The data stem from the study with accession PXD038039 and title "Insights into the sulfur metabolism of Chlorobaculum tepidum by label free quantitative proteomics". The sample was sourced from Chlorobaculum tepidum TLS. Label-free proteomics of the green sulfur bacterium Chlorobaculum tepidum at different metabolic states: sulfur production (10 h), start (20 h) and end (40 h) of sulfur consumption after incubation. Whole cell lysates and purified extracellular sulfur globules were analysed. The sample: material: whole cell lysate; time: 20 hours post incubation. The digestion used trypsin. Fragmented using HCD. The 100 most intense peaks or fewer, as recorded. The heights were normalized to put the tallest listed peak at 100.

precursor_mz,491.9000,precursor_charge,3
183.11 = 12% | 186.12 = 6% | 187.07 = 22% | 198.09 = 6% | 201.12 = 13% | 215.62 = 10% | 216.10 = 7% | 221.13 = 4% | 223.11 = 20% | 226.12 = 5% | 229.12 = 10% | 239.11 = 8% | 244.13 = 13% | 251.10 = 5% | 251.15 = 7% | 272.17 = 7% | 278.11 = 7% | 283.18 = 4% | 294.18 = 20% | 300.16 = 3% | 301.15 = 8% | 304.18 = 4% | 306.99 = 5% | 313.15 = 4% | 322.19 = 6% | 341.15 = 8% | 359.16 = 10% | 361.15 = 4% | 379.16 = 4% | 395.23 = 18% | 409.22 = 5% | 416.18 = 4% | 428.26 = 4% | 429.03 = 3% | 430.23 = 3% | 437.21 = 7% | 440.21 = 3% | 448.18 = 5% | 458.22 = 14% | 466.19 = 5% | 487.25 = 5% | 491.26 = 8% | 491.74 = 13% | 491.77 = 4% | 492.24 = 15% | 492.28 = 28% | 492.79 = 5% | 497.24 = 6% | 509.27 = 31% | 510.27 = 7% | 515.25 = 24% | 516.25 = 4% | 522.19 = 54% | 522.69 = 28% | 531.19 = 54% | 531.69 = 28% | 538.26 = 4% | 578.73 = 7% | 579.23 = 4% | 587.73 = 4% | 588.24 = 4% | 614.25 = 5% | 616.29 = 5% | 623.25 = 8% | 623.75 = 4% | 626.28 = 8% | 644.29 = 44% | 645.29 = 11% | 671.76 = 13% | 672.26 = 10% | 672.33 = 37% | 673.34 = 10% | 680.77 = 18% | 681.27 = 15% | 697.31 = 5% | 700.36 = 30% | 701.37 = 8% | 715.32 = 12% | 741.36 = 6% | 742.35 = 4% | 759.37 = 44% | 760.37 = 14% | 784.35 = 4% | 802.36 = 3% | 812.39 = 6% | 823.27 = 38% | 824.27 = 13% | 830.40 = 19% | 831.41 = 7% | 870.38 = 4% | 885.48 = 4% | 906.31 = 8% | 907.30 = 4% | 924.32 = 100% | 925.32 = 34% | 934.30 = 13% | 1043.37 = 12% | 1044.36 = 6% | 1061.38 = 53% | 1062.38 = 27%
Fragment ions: b2-H2O (226.12), b2 (244.13), y2 (294.18), b3-H2O (341.15), b3 (359.16), int. YNT-H2O (361.15), int. YNT (379.16), y3 (395.23), a4 (430.23), b4-H2O (440.21), b4 (458.22), int. SYNT (466.19), a5 (487.25), y4-H2O (491.26), b5-H2O (497.24), y4 (509.27), y4 isotope (510.27), b5 (515.25), b5 isotope (516.25), a6 (616.29), b6-H2O (626.28), b6 (644.29), b6 isotope (645.29), y5 (672.33), y5 isotope (673.34), b7-H2O (697.31), b7 (715.32), y6-H2O (741.36), y6-NH3 (742.35), y6 (759.37), y6 isotope (760.37), b8-H2O (784.35), b8 (802.36), y7-H2O (812.39), y7 (830.40), y7 isotope (831.41)
First choice: KDDVGEASYNTFK 0.99
Mods: none
Theoretical neutral mass: 1472.6783 Da
Intensity explained: 33%
Backbone bonds with an ion: 10 of 12
Order taken from the database: K1-D2, F12-K13